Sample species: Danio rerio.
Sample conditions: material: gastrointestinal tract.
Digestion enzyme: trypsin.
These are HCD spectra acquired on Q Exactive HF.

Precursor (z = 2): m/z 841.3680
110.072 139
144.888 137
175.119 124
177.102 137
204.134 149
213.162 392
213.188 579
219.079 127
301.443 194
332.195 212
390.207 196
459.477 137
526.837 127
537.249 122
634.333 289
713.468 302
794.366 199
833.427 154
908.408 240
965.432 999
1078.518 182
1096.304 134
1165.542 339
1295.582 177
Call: AGSDGESIGNC[+57.0215]PFSQR (0.70); else AGSDGESLGNC[+57.0215]PFSQR (0.30)
Neutral mass: 1680.721 Da
Fragment ions (top candidate):
110.072 139 ?
144.888 137 ?
175.119 124 y1
177.102 137 ?
204.134 149 ?
213.162 392 ?
213.188 579 ?
219.079 127 ?
301.443 194 ?
332.195 212 ?
390.207 196 y3
459.477 137 ?
526.837 127 ?
537.249 122 ?
634.333 289 y5
713.468 302 ?
794.366 199 y6
833.427 154 ?
908.408 240 y7
965.432 999 y8
1078.518 182 y9
1096.304 134 ?
1165.542 339 y10
1295.582 177 ?